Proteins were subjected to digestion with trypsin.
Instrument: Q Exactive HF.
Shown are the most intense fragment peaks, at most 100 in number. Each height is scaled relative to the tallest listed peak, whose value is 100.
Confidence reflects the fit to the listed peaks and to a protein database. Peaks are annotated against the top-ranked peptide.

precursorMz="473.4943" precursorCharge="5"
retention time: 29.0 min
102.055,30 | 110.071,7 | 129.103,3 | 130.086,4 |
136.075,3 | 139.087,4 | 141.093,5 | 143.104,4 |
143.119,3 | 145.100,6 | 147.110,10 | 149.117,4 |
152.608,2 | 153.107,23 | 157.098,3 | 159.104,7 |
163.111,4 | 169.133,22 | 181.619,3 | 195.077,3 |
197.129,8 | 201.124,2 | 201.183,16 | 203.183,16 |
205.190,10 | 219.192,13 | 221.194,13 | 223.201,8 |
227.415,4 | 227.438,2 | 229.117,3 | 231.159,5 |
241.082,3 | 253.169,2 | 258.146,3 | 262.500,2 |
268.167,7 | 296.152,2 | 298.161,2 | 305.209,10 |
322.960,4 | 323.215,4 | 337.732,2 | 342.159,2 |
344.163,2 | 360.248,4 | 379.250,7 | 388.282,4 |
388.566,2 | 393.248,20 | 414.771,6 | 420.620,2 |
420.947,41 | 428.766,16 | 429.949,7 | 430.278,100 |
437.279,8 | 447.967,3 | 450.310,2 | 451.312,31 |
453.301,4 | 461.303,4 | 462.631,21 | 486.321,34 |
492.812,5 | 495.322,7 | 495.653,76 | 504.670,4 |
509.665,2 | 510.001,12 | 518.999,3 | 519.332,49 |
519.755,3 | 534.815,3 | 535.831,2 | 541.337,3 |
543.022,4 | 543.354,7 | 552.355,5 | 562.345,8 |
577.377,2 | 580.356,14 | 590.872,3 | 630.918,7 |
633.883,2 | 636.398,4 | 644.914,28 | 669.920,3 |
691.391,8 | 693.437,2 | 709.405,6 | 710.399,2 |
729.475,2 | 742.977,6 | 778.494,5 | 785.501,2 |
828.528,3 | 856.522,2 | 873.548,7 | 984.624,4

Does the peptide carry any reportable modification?
Yes, it has an iTRAQ 8-plex tag on the N-terminus, an iTRAQ 8-plex tag on K6 and an iTRAQ 8-plex tag on K13.

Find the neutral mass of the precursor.
A neutral mass of 2362.435 Da follows from (m/z − 1.00728) × 5.

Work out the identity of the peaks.
102.055 [imm. E], 169.133 [int VP-28], 197.129 [int VP], 201.124 [int VE-28], 229.117 [int VE], 231.159 [b1^2+], 305.209 [cleaved tag], 393.248 [b4^2+], 428.766 [b5^2+], 430.278 [b6^3+], 451.312 [y1], 462.631 [b7^3+], 495.653 [b8^3+], 519.332 [b9^3+], 543.354 [b2-17], 552.355 [b10^3+], 562.345 [y2-18], 580.356 [y2], 636.398 [b6-17^2+], 644.914 [b6^2+], 691.391 [y3-18], 693.437 [b7^2+], 709.405 [y3], 742.977 [b8^2+], 778.494 [b9^2+], 828.528 [a5], 856.522 [b5]

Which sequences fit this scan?
(+304.21)-RVPQAK(+304.21)PVAVEEK(+304.21), 99%

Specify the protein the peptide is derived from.
Coiled-coil domain containing 12 (CCDC12, A0A8C2SHY2), residues 86 to 98.

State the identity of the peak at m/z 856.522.
That's b5 at m/z 856.522, in other words the first 5 residues (RVPQA), charge 1+.

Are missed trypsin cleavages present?
n = 1; after R1.

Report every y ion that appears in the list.
y1, y2 and y3.